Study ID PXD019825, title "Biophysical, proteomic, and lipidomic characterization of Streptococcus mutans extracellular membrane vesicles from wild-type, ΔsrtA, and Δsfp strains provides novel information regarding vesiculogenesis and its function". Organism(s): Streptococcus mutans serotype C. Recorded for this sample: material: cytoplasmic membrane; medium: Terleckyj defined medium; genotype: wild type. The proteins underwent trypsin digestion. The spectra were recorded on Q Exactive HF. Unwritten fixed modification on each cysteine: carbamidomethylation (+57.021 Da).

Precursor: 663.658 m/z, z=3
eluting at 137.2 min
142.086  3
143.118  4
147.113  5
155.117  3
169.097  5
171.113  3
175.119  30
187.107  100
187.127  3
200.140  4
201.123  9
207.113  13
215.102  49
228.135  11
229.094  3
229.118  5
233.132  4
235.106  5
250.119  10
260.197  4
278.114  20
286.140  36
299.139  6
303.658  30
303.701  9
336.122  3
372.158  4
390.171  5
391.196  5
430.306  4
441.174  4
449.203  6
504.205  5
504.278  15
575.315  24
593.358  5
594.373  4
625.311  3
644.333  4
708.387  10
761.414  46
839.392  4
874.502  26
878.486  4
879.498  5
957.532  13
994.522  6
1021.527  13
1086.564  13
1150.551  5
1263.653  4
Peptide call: DVAYYNLEM[Oxidation]LVSATLDR (very strong, 99%)
Elemental formula: C87H137N21O30S
Calculated monoisotopic mass: 1987.9561 Da
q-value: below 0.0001
Source protein: Phosphoenolpyruvate carboxylase (ppc, Q8DV10)
Taxon: Streptococcus mutans
Measured neutral mass: 1987.952 Da
Residues the ladder does not order: D1-V2, Y5-N6, V11-S12, T14-D16
Interpreted peaks: internal-VA-CO 143.118 | internal-VA 171.113 | y1 175.119 | a2 187.107 | internal-NL-CO 200.140 | internal-LD-CO 201.123 | internal-AY-CO 207.113 | b2 215.102 | internal-NL 228.135 | internal-LD 229.118 | internal-AY 235.106 | internal-YN-CO 250.119 | internal-YN 278.114 | b3 286.140 | internal-LEM[Oxidation]-H2O 372.158 | internal-LEM[Oxidation] 390.171 | internal-YNL 391.196 | internal-YYN 441.174 | b4 449.203 | y4 504.278 | y5 575.315 | y6-H2O 644.333 | y7 761.414 | b7 839.392 | y8 874.502 | y9-CH4SO 957.532 | y9 1021.527 | y11 1263.653